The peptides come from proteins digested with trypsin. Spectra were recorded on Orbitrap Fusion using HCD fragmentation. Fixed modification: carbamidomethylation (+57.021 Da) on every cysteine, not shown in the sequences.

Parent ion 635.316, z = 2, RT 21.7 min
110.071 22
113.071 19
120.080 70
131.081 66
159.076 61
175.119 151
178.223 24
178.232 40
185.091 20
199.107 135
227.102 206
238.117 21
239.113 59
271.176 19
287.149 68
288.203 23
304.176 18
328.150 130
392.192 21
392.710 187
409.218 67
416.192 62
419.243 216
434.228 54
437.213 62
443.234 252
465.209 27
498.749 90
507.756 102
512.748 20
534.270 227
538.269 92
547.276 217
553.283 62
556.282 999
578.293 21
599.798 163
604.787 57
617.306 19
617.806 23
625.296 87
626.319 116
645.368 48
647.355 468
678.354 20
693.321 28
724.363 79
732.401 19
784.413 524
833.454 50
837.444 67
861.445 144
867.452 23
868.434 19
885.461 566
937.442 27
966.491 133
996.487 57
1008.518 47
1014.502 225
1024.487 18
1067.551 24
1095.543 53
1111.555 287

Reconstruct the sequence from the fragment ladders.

Precursor (2+) at m/z 635.316: neutral mass 1268.617 Da.

The y ions, taken from the C-terminus, build up from water plus a proton (19.018):
y1 175.119: +156.101 = R
y2 288.203: +113.084 = L/I
y3 419.243: +131.040 = M
y4 534.270: +115.027 = D
y5 647.355: +113.085 = L/I
y6 784.413: +137.058 = H
y7 885.461: +101.048 = T
y8 1014.502: +129.041 = E
y9 1111.555: +97.053 = P
MH+ minus the last y ion: 158.07 = a gap (could be A + S, or G + T, in either order)

That gives (158.07 Da)PETHLDMLR; these steps do not settle the rest. L stands for leucine or isoleucine, which have the same mass.

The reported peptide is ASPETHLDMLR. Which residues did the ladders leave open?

AS accounts for the 158.07 gap (calc. 158.069).
Whole peptide: calculated 1268.618 Da, measured 1268.617.

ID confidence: firm, 99%
Matched peaks:
* 175.119 = y1
* 288.203 = y2
* 419.243 = y3
* 534.270 = y4
* 647.355 = y5
* 784.413 = y6
* 392.710 = y6²⁺
* 885.461 = y7
* 443.234 = y7²⁺
* 1014.502 = y8
* 507.756 = y8²⁺
* 1111.555 = y9
* 556.282 = y9²⁺
* 599.798 = y10²⁺
* 159.076 = b2
* 271.176 = y2-NH3
* 867.452 = y7-H2O
* 868.434 = y7-NH3
* 434.228 = y7-H2O²⁺
* 996.487 = y8-H2O
* 498.749 = y8-H2O²⁺
* 547.276 = y9-H2O²⁺
* 238.117 = b3-H2O
* 131.081 = a2
* 185.091 = internal-SP
* 199.107 = internal-PE-CO
* 227.102 = internal-PE
* 239.113 = internal-TH
* 328.150 = internal-PET
* 465.209 = internal-PETH
* 578.293 = internal-PETHL
* 693.321 = internal-PETHLD
* 110.071 = imm(H)